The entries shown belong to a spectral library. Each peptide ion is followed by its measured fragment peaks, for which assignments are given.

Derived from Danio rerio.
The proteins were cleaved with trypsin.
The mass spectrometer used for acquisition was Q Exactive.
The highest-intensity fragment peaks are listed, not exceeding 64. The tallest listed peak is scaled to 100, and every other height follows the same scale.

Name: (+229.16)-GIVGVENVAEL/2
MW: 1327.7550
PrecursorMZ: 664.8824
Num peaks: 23
102.055 10 immonium E
123.154 6
132.102 10 y1+
158.384 8
173.092 7 int(AE-CO)
197.128 8
201.087 24 int(AE)
226.083 13 int(EN-H2O)
230.170 49 tag ion
243.134 24 y2-H2O+
244.093 7 int(EN)
287.192 9 b1+
372.281 12 a2+
376.275 8
392.741 8
400.276 37 b2+
499.346 35 b3+
556.368 95 b4+
627.442 26 a5+
655.436 90 b5+
784.476 81 b6+
870.523 13 a7+
898.518 100 b7+
Estimated probability: 99%

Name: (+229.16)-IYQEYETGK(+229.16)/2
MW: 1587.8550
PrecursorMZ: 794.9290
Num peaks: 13
173.150 11
230.170 100 tag ion
315.260 12 a1+
343.255 15 b1+
433.299 14 y2+
490.875 10
506.318 18 b2+
515.347 12
534.347 14 y3+
663.387 11 y4+
763.424 25 b4+
1415.850 13
1431.723 15
Estimated probability: 99%

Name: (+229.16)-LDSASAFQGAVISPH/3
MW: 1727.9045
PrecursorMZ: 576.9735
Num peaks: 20
103.055 7
110.072 33 immonium H
120.081 100 immonium F
156.077 69 y1+
165.103 6
185.092 10 int(SP)
230.170 38 tag ion
235.120 31 y2-H2O+
248.182 9
253.129 39 y2+
343.255 7 b1+
376.276 10
458.282 10 b2+
545.315 22 b3+
616.350 42 b4+
685.374 31 b5-H2O+
703.385 46 b5+
774.422 41 b6+
790.856 7
1670.697 8
Estimated probability: 99%